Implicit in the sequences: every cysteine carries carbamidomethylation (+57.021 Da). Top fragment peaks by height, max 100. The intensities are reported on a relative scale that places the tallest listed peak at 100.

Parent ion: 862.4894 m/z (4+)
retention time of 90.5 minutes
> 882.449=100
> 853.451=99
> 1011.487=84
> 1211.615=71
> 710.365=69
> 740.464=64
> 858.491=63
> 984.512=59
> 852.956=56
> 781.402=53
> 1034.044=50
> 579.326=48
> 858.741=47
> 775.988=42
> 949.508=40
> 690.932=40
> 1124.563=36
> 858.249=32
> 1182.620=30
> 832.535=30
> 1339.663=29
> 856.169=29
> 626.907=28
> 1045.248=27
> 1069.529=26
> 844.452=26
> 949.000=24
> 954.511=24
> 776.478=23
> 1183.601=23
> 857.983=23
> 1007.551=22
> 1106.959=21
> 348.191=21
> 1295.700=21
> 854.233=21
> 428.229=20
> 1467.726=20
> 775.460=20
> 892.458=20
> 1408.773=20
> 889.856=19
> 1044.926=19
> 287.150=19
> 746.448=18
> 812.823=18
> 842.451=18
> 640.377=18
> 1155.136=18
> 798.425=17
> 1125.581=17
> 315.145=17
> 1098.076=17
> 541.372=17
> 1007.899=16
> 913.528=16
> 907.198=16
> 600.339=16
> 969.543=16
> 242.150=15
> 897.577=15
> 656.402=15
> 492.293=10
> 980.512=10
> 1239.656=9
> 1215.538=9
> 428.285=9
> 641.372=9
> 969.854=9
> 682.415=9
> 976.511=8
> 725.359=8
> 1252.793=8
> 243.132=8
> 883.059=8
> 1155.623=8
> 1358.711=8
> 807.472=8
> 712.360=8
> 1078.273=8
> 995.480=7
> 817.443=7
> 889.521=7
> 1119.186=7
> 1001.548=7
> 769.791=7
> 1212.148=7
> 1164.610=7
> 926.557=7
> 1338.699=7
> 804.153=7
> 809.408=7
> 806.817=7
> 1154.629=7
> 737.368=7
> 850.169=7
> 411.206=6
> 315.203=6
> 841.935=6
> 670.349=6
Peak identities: 242.150 is int LQ, 243.132 is int LE, 315.203 is b_3, 428.285 is b_4, 492.293 is y_4, 541.372 is b_5, 579.326 is y_5, 626.907 is b_11++, 656.402 is b_6, 670.349 is y_12++, 682.415 is b_12-NH3++, 690.932 is b_12++, 710.365 is y_6, 725.359 is y_13-H2O++, 740.464 is b_13++, 775.988 is b_14++, 781.402 is y_7, 798.425 is y_14++, 812.823 is b_22+++, 832.535 is b_15++, 841.935 is y_15++, 857.983 is precursor-H2O++++, 858.249 is precursor-NH3++++, 882.449 is y_8, 883.059 is b_16++, 889.521 is b_24+++, 889.856 is b_24+++ 13C, 892.458 is y_16++, 897.577 is b_8, 926.557 is b_17++, 949.000 is y_17++, 949.508 is y_17++ 13C, 969.543 is y_26+++, 984.512 is y_18++, 1011.487 is y_9, 1034.044 is y_19++, 1044.926 is y_28+++, 1098.076 is y_20++, 1106.959 is y_30+++, 1124.563 is y_10, 1154.629 is y_21++, 1155.136 is y_21++ 13C, 1211.615 is y_11, 1252.793 is b_11, 1339.663 is y_12, 1467.726 is y_13
Call: KSVLLDKIKNLQVALTSKQQSLETAMSFVAR
Reliability: secure
Mods: none
Chemical formula: C152H264N42O46S
Calculated mass: 3445.9331 Da
Error: -1.3 ppm
Explained intensity: 56%
Backbone bonds with an ion: 24 of 30
Precursor neutral mass: 3445.928 Da

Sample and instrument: Sample source (organism): Homo sapiens. The peptides result from digestion with trypsin. MS2 fragmentation method: HCD.